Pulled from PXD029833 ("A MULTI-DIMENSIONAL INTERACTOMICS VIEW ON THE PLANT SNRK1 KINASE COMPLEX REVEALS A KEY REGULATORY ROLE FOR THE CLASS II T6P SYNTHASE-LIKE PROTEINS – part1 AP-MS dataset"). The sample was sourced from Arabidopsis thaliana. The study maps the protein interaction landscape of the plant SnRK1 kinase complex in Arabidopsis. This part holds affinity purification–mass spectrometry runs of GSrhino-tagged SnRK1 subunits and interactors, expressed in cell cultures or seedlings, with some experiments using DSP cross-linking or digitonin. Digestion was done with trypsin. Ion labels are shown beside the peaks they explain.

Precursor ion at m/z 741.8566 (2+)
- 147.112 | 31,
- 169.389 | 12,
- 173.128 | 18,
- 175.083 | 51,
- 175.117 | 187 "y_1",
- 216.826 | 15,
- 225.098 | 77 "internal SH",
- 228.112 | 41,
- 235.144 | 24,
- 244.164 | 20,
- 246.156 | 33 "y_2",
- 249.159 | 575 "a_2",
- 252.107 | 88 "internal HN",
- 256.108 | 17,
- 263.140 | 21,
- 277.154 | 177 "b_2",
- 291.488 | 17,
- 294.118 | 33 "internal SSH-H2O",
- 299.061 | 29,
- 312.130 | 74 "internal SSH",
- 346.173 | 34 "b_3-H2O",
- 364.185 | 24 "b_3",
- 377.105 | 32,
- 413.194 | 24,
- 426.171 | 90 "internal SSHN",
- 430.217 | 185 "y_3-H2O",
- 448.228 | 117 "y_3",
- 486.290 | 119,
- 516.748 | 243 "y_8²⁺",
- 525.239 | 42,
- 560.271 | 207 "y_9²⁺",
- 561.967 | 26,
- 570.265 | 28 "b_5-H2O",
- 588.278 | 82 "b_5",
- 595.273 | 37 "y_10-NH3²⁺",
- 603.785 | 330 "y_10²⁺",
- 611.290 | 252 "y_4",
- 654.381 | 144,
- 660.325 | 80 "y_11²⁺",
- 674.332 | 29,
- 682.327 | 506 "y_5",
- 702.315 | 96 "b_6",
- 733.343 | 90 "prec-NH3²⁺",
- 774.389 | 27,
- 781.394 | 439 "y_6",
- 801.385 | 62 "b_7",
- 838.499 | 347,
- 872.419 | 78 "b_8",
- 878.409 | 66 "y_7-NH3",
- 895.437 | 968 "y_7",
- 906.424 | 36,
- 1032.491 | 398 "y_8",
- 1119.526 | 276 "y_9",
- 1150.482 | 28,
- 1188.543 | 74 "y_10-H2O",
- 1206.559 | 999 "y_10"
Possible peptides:
  YISSHNVAYW(ox)AR 0.75